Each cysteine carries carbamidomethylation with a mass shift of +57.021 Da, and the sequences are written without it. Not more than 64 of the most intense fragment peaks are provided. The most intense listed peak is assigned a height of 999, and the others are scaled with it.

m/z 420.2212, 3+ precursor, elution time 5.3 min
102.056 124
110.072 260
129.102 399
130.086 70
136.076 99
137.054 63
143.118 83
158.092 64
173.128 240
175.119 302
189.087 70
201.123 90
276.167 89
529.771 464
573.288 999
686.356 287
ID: LSSERPASQQR
Estimated probability: 90%
PTMs: none | Molecular formula: C50H87N19O19 | Calculated monoisotopic mass: 1257.6426 Da
Fragment ions: 102.06 = Imm-E, 158.09 = y1-NH3+, 173.13 = a2+, 175.12 = y1+, 201.12 = b2+, 529.77 = y9++, 686.36 = y6+

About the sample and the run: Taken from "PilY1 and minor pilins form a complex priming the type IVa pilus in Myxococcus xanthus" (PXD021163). Sampled organism(s): Myxococcus xanthus DK 1622. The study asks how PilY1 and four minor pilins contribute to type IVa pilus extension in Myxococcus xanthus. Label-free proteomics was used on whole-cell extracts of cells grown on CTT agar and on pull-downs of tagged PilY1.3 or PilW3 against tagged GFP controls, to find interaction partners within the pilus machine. Experimental condition: strain: DK1622 derivative. The proteins had been digested by trypsin. Instrument used: Q Exactive.